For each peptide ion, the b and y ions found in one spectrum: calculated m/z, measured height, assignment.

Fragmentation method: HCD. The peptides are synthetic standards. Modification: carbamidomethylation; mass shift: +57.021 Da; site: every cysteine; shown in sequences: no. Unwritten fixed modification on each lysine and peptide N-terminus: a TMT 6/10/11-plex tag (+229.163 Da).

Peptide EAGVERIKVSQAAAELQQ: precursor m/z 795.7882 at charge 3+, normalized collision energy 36
147.076	55	y1
275.135	55	y2
359.213	55	b1
430.250	19	b2
436.245	19	b6++
586.340	37	b4
671.416	55	b8++
715.382	55	b5
720.951	37	b9++
764.467	130	b10++
828.496	185	b11++
864.014	278	b12++
899.533	425	b13++
935.052	425	b14++
978.557	37	y16++
999.573	999	b15++
1056.115	167	b16++
1120.144	37	b17++

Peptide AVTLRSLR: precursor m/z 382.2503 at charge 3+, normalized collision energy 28
175.119	999	y1
188.121	60	y3++
266.172	80	y4++
288.203	120	y2
301.207	360	b1
322.714	190	y5++
373.238	50	y6++
375.235	480	y3
385.758	340	b5++
400.276	659	b2
422.772	120	y7++
429.274	310	b6++
485.816	380	b7++
501.323	509	b3
531.336	10	y4
614.407	70	b4

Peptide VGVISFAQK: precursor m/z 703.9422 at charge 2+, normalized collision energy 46
329.239	410	b1
376.276	320	y1
386.260	999	b2
485.328	699	b3
504.334	160	y2
575.371	160	y3
598.413	250	b4
685.445	230	b5
722.440	70	y4
809.472	110	y5
832.513	60	b6
903.550	30	b7
922.556	40	y6
1078.646	20	y8

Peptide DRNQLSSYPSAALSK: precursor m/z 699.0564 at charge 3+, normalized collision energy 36
251.153	30	b2++
288.700	20	y3++
308.174	90	b3++
345.197	80	b1
372.204	110	b4++
376.276	380	y1
428.746	90	b5++
451.779	150	y7++
463.308	999	y2
472.262	230	b6++
515.778	539	b7++
533.311	20	y8++
576.392	460	y3
597.309	400	b8++
615.341	20	b3
645.836	90	b9++
647.429	340	y4
689.352	210	b10++
718.466	190	y5
724.870	150	b11++
743.400	20	b4
760.389	140	b12++
805.498	210	y6
816.931	30	b13++
856.484	20	b5
875.986	20	y14++
902.551	280	y7
943.516	20	b6
1030.548	80	b7
1065.614	10	y8
1193.611	70	b8

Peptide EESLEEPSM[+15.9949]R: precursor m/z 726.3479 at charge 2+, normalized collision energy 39
175.119	506	y1
322.154	27	y2
359.213	426	b1
488.255	400	b2
506.239	226	y4
575.287	360	b3
635.282	40	y5
688.371	426	b4
764.324	13	y6
817.414	893	b5
877.408	13	y7
946.457	999	b6
964.440	27	y8
1043.509	27	b7
1130.542	80	b8

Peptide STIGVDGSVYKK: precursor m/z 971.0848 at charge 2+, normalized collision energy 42
317.202	639	b1
376.276	529	y1
418.250	999	b2
531.334	290	b3
570.363	210	y6++
588.355	549	b4
687.424	130	b5
733.534	330	y2
802.451	509	b6
896.597	370	y3
946.504	220	b8
1045.573	140	b9
1139.719	420	y6
1254.746	140	y7